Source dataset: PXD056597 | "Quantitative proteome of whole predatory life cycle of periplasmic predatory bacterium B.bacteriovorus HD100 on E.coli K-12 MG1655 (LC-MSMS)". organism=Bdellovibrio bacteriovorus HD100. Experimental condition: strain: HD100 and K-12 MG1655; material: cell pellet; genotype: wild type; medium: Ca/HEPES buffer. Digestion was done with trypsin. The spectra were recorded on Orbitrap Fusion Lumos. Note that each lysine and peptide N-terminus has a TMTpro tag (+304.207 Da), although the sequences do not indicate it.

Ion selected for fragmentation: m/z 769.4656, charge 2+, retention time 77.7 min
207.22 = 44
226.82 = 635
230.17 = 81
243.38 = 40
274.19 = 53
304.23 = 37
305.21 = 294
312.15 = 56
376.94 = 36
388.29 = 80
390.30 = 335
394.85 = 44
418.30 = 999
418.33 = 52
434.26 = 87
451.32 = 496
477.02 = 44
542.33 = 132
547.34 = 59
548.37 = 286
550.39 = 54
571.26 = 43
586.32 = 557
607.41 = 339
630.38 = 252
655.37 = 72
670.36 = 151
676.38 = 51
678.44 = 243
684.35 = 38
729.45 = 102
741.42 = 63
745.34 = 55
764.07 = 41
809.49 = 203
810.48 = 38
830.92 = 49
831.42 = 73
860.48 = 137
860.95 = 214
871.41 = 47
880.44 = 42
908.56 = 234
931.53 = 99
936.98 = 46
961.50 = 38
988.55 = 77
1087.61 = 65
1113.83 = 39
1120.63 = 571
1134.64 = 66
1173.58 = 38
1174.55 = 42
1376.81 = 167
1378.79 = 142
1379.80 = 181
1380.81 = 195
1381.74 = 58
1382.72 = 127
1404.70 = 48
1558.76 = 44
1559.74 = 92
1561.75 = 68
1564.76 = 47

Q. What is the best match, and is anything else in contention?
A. LPDVMAGVK
ID confidence: 99%

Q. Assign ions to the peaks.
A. y1 = 451.32; y2 = 550.39; y3 = 607.41; y4 = 678.44; y5 = 809.49; y6 = 908.56; y8 = 1120.63; b1 = 418.30; b3 = 630.38; b4 = 729.45; b5 = 860.48; b6 = 931.53; b7 = 988.55; b8 = 1087.61; a1 = 390.30; internal PDV = 312.15; tag ion = 305.21

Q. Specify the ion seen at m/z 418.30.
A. m/z 418.30 represents b1, namely the first residue (L), charge 1+.

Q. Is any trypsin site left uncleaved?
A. No missed cleavages.

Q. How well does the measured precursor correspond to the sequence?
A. The calculated m/z is 769.4670, so the error is -1.8 ppm.

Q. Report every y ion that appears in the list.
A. y1, y2, y3, y4, y5, y6 and y8.